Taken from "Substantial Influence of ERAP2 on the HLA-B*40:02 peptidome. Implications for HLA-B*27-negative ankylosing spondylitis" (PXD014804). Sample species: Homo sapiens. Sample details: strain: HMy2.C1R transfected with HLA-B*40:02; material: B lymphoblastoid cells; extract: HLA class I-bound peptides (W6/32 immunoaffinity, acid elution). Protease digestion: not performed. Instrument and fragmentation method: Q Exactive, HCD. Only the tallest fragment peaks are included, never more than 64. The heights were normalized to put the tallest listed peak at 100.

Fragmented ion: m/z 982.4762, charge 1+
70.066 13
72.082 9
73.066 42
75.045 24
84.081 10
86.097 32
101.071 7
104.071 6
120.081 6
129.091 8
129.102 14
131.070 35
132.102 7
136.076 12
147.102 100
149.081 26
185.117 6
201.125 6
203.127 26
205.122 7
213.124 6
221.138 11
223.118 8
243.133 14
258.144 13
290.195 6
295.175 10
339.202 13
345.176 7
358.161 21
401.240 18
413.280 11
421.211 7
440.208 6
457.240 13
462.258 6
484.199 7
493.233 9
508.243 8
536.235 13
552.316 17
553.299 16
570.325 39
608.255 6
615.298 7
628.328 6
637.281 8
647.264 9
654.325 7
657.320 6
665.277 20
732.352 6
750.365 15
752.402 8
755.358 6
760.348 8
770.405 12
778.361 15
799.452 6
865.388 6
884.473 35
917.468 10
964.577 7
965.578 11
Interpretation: LEDYSGLSV
Probability correct: 0.99
Molecular formula: C43H67N9O17
Theoretical neutral mass: 981.4655 Da
Cleavages seen: 7 of 8
Ion assignments:
462.258,y5
243.133,b2
358.161,b3
608.255,b5
665.277,b6
778.361,b7
865.388,b8
647.264,b6-H2O
760.348,b7-H2O
637.281,a6
750.365,a7
72.082,imm(V)
86.097,imm(L/I)
136.076,imm(Y)